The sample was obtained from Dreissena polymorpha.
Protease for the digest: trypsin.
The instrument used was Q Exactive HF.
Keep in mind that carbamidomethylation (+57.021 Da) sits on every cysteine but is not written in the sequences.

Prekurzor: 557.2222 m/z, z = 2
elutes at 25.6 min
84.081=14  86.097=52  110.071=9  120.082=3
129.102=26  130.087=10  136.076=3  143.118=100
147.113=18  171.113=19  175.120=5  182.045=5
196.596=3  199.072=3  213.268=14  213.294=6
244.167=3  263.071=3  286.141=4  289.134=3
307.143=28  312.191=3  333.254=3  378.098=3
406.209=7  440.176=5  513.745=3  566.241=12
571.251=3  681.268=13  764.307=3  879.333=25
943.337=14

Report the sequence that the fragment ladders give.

At charge 2+, a precursor m/z of 557.2222 gives a neutral mass of 1112.430 Da.

y ions, from the C-terminus, starting at water plus a proton (19.018):
y1 147.113: +128.095 = K
y2 307.143: +160.030 = C(+57.02)
y3 406.209: +99.066 = V
y4 566.241: +160.032 = C(+57.02)
y5 681.268: +115.027 = D
y7 943.337: +262.069 = a mass that would fit D + M(+15.99), or M + M
How far from the last y ion to MH+? 170.10 = a mass that would fit A + V, or G + L/I

b ions in order from the N-terminus, measured from a proton (1.007):
b2 171.113: +170.106 = a mass that would fit A + V, or G + L/I
b3 286.141: +115.028 = D

Given the precursor mass, the b ion at 286.141 and the y ion at 681.268 break bonds that are 147.04 apart: M(+15.99)

Putting the steps together: [170.106 Da]DM[+15.9949]DCVCK. This is not a full sequence.

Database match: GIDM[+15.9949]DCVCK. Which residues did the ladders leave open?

GI weighs 170.106, for the gap of 170.106.
The peptide's calculated mass is 1112.430 Da.

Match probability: 99%
Fragment matches:
* 84.081 = K-17 immonium
* 86.097 = L/I immonium
* 129.102 = y1-18
* 130.087 = y1-17
* 143.118 = a2
* 147.113 = y1
* 171.113 = b2
* 263.071 = DM[+15.9949] internal
* 286.141 = b3
* 289.134 = y2-18
* 307.143 = y2
* 378.098 = DM[+15.9949]D internal
* 406.209 = y3
* 566.241 = y4
* 681.268 = y5
* 764.307 = y6-64
* 879.333 = y7-64
* 943.337 = y7